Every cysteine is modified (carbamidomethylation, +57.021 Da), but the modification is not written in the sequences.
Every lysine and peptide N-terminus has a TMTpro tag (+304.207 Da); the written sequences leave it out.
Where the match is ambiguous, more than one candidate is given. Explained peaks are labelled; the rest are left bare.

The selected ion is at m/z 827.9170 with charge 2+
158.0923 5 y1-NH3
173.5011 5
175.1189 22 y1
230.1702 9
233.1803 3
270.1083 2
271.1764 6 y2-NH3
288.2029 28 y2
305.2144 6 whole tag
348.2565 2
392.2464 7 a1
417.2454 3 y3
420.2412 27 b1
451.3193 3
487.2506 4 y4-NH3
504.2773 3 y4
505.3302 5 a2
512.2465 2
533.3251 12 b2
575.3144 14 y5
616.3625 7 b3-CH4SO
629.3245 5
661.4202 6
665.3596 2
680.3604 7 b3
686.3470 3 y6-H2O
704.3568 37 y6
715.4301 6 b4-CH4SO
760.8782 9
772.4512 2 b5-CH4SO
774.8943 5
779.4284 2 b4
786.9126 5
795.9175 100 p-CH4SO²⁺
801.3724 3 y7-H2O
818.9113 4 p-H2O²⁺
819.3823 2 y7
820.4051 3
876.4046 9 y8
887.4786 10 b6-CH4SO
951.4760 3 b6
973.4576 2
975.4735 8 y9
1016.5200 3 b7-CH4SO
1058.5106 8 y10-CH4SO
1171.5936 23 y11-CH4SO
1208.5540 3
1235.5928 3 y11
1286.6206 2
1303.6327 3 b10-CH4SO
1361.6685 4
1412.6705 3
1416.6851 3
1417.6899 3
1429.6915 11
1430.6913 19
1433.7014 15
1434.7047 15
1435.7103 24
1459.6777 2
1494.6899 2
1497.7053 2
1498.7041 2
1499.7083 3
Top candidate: DLM(+15.99)VGDEASELR
Est. probability: 0.99
Next best: -
PTMs: oxidation on M3 | Stretches of unproven order: none

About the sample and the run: Origin (species): Rattus norvegicus. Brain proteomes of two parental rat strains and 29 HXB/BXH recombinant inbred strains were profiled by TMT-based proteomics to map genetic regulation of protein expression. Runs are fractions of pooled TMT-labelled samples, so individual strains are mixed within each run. Recorded for this sample: material: whole brain. Protease for the digest: trypsin. The spectra come from Orbitrap Fusion, and fragmentation was by HCD.